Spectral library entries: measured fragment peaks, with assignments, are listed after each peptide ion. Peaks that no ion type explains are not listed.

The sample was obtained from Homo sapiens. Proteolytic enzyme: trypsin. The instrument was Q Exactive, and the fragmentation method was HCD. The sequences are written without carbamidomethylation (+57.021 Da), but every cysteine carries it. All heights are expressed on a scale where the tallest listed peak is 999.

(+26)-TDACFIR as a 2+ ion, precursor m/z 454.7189
100.076 108 a1
120.081 545 imm F
128.071 58 b1
133.043 137 imm C(cam)
158.092 106 y1-NH3
159.077 179 internal-DA-CO
175.119 676 y1
187.072 37 internal-DA
215.103 479 a2
232.075 58 internal-AC
233.164 105 internal-FI-CO
243.098 360 b2
261.160 32 internal-FI
271.175 56 y2-NH3
280.109 37 internal-CF-CO
288.204 177 y2
298.155 55 y4^2
308.106 40 internal-CF
314.133 49 b3
347.104 84 internal-DAC
379.145 57 internal-ACF
435.272 522 y3
578.279 50 y4-NH3
595.301 790 y4
666.339 999 y5
781.366 546 y6
Posterior probability: 85%